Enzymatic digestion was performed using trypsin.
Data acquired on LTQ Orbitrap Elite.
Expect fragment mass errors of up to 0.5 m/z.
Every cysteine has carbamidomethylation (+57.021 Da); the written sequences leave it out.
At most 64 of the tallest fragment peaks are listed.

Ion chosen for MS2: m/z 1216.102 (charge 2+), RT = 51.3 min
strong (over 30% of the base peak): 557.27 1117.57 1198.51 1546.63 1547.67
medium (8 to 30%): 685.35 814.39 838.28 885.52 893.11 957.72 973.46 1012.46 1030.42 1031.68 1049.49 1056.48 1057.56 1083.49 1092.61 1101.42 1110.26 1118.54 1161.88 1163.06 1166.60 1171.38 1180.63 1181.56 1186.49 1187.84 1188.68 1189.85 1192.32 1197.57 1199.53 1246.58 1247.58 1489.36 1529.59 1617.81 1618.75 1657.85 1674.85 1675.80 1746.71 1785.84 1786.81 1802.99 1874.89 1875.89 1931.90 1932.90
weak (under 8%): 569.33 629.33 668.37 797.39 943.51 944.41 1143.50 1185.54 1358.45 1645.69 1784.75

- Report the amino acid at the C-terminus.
  Arginine, i.e. R.

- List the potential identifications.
  VLSSIEQKGNEESSEEKGPEVR (very high)

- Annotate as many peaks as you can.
  557.27: y5, 629.33: b6, 668.37: y6-NH3, 685.35: y6, 797.39: y7-NH3, 814.39: y7, 885.52: b8, 943.51: y8, 1012.46: y9-H2O, 1030.42: y9, 1056.48: b10, 1110.26: y20++, 1117.57: y10, 1118.54: y10 iso1, 1166.60: y21++, 1185.54: b11, 1246.58: y11, 1247.58: y11 iso1, 1358.45: y12-NH3, 1546.63: y14, 1547.67: y14 iso1, 1617.81: b15, 1674.85: y15, 1675.80: y15 iso1, 1746.71: b16, 1784.75: y16-H2O, 1785.84: y16-NH3, 1786.81: y16-NH3 iso1, 1874.89: b17, 1875.89: b17 iso1, 1931.90: y17 or b18

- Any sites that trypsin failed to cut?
  After K8 and K17; 2 in total.

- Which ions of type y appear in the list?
  y5, y6, y7, y8, y9, y10, y11, y14, y15, y20 and y21.